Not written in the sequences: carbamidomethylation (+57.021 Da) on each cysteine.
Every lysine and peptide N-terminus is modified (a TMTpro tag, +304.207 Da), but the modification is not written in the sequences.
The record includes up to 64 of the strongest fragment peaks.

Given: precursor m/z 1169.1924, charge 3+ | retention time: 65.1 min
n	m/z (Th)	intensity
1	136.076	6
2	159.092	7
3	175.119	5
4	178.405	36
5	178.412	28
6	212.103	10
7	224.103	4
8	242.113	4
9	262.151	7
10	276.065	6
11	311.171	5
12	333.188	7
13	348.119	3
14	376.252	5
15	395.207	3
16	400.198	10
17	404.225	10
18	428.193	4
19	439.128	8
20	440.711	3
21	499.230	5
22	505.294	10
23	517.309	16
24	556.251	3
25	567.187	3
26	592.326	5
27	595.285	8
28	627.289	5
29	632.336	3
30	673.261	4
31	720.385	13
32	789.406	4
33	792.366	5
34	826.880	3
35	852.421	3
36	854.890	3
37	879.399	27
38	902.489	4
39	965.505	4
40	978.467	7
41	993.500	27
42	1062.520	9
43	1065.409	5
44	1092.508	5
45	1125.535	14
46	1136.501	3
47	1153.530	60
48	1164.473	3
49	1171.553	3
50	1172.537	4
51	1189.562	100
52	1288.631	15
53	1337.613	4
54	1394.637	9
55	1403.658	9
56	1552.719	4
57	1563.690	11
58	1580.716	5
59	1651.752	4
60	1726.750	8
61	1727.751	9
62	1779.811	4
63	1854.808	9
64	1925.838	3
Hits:
* AESQCLCPSGWAGAYCDVPNVSCDIAASR (confidence 99%)
Theoretical neutral mass: 3504.5491 Da | Explained intensity: 80% | Backbone bonds with an ion: 25 of 28 | Taxon: Homo sapiens | Measured neutral mass: 3504.555 Da | Residues the ladder does not order: C5-L6, P8-S9, G13-A14
Labelled peaks:
136.076 immonium Y
159.092 immonium W
175.119 y1
212.103 int PN
224.103 int PSG-H2O
242.113 int PSG
262.151 y2
276.065 int CD
311.171 int VPN
333.188 y3
376.252 b1
404.225 y4
428.193 int PSGW
439.128 int YCD
499.230 int PSGWA
505.294 b2
517.309 y5
556.251 int PSGWAG
592.326 b3
595.285 y11++
632.336 y6
673.261 int PNVSCD
720.385 b4
792.366 y7
879.399 y8
965.505 a6
978.467 y9
993.500 b6
1092.508 y10
1125.535 a7
1136.501 b7-NH3
1153.530 b7
1171.553 y11-H2O
1172.537 y11-NH3
1189.562 y11
1288.631 y12
1337.613 b9
1394.637 b10
1403.658 y13
1552.719 a11
1563.690 y14
1580.716 b11
1651.752 b12
1726.750 y15
1727.751 y15 13C
1779.811 b14
1854.808 y17
1925.838 y18

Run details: The sample originates from Homo sapiens. Experimental condition: strain: HCT116; material: cell lysate; extract: soluble fraction after 48-58 °C heat gradient; multiplexed treatments: water control, O-acetyl-ADP-ribose, ADP-ribose, nicotinamide, NAD, AMP (1 mM each). The protease used was trypsin. The peptide ions were fragmented by HCD; the mass spectrometer was Orbitrap Fusion Lumos.